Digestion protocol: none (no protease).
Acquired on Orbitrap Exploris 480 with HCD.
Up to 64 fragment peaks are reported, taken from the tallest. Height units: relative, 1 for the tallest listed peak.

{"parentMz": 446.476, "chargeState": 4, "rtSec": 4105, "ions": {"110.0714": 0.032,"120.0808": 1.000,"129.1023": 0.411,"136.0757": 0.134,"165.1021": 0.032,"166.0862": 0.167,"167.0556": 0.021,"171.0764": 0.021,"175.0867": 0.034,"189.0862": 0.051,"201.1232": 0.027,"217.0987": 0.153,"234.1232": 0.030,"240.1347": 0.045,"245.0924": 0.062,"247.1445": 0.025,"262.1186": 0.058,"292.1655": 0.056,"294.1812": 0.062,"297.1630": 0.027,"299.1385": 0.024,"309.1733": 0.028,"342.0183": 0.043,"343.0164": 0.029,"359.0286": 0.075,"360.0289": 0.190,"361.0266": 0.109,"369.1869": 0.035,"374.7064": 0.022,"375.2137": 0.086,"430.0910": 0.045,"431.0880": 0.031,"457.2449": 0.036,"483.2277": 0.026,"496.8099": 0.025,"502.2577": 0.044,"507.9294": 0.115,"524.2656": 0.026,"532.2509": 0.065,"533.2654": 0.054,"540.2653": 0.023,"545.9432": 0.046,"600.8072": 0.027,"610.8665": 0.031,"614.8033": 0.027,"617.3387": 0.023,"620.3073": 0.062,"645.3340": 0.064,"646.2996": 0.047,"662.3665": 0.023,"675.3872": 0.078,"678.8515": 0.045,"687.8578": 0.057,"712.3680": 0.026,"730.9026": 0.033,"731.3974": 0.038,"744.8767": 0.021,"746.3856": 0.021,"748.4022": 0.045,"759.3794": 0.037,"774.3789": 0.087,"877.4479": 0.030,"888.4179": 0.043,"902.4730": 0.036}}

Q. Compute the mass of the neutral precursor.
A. The expression (m/z − 1.00728) × 4 evaluates to 1781.875 Da.

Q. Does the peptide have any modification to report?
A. No reportable modification.

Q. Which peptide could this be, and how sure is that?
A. FNPRDYLEKYYKF (prob. 0.99)

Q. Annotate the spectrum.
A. imm(F) (120.0808); imm(Y) (136.0757); y1 (166.0862); a2 (234.1232); b2-NH3 (245.0924); b2 (262.1186); KY internal (292.1655); y2 (294.1812); PRD internal (369.1869); y5(2+) (374.7064); y3 (457.2449); NPRD internal (483.2277); y11(3+) (507.9294); PRDY internal (532.2509); y12(3+) (545.9432); y4 (620.3073); PRDYL internal (645.3340); y5 (748.4022); PRDYLE internal (774.3789); y6 (877.4479)

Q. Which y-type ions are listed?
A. y1, y2, y3, y4, y5, y6, y11 and y12.